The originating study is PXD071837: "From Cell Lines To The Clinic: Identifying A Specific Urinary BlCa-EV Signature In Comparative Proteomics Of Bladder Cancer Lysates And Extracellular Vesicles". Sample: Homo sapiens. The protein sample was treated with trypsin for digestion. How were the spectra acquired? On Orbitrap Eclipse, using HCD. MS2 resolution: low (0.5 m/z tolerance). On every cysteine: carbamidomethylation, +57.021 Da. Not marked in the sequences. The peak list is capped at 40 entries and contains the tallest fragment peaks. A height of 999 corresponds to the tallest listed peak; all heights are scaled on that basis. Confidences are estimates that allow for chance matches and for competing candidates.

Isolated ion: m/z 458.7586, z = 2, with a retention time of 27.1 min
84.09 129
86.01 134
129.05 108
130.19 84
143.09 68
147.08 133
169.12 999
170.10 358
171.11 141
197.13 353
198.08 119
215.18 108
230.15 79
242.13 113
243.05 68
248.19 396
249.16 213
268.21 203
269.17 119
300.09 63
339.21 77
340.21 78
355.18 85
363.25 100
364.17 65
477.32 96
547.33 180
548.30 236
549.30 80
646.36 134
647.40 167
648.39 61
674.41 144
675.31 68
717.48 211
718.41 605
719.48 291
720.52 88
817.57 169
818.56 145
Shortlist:
* VPATATQTK: 0.99
Calculated mass: 915.5025 Da; Backbone bonds with an ion: 7 of 8; Organism: Homo sapiens; Observed mass: 915.503 Da
Fragment assignments: {"147.08": "y_1+", "248.19": "y_2+", "477.32": "y_4+", "548.30": "y_5+", "817.57": "y_8+", "197.13": "b_2+", "268.21": "b_3+", "129.05": "y_1-H2O+", "169.12": "a_2+", "549.30": "y_5+ isotope"}